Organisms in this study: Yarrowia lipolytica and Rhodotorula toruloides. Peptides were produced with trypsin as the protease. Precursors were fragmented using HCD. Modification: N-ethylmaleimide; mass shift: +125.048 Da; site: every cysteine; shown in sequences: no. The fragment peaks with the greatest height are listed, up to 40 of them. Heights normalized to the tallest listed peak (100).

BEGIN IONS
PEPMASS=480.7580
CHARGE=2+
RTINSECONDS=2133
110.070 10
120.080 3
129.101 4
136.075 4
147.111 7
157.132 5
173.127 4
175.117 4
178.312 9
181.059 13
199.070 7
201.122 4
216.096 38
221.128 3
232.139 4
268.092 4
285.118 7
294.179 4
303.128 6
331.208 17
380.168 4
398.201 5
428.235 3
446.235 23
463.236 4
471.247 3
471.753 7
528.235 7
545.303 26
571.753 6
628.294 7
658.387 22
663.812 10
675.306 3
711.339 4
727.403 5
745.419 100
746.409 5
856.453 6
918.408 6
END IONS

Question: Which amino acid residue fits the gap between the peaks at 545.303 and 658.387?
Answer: Difference 113.084, in line with leucine or isoleucine (L/I) (residue mass 113.084).

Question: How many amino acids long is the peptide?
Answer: Peptide length = 9 residues.

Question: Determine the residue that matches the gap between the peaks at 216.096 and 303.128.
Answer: With a residue mass of 87.032, serine (S) matches the gap of 87.032.

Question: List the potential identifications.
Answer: SQSLVDVGR
Confidence: 99%

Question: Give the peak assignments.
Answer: {"y1": 175.117, "y2": 232.139, "y3": 331.208, "y4": 446.235, "y5": 545.303, "y6": 658.387, "y7": 745.419, "b2": 216.096, "b3": 303.128, "y7-H2O": 727.403, "y8-NH3": 856.453, "y8-H2O^2+": 428.235, "b2-NH3": 199.070, "b3-H2O": 285.118, "b4-H2O": 398.201, "p-H2O^2+": 471.753, "SL-CO internal": 173.127, "SL internal": 201.122}

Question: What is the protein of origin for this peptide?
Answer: Uncharacterized protein (AAT19DRAFT_15753, A0A2T0A4V2, Rhodotorula toruloides), residues 33 to 41 (other genes whose proteins hold it: 3).

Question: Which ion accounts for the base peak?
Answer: At m/z 745.419 the ion is y7, which denotes the last 7 residues (SLVDVGR), charge 1+.

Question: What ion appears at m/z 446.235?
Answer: m/z 446.235: y4, the last 4 residues (DVGR), charge 1+.